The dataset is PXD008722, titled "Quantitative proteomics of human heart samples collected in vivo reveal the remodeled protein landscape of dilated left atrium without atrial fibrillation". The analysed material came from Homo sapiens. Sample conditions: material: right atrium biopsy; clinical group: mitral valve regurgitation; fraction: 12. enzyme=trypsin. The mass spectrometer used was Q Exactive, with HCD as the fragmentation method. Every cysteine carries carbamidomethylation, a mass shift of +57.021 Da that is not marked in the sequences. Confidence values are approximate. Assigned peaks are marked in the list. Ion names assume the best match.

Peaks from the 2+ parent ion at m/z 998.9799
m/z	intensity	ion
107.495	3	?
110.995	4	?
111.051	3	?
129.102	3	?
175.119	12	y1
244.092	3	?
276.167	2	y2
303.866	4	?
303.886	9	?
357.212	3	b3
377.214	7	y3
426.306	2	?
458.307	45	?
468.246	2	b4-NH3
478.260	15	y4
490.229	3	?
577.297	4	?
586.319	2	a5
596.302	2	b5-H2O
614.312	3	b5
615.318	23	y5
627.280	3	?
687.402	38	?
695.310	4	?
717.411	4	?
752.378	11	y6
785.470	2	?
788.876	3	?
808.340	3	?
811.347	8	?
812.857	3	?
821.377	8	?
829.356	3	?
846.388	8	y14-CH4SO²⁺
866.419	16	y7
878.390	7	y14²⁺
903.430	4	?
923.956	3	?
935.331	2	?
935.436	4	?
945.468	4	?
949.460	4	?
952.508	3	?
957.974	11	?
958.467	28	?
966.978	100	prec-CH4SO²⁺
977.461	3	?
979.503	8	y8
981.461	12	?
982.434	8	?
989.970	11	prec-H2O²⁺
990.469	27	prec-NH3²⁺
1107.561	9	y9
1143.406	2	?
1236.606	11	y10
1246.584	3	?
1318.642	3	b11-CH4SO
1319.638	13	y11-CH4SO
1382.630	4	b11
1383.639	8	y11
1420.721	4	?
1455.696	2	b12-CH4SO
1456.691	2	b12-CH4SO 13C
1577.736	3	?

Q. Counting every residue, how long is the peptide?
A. 16 amino acid residues.

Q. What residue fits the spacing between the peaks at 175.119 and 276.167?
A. Observed 101.048, residue mass 101.048, matched to threonine (T).

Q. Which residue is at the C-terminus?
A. Arginine, symbol R.

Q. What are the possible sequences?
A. KLDQEM[+15.9949]EQLNHHTTTR (confidence 99%)

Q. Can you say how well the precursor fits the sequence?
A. The computed m/z is 998.9789; the error is therefore +1.0 ppm.

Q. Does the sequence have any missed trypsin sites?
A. 1: after K1.

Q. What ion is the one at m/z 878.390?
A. For m/z 878.390, the assignment is y14²⁺: the last 14 residues (DQEMEQLNHHTTTR), charge 2+.

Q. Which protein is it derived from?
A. DNA repair protein RAD50 (RAD50, Q92878), residues 520 to 535.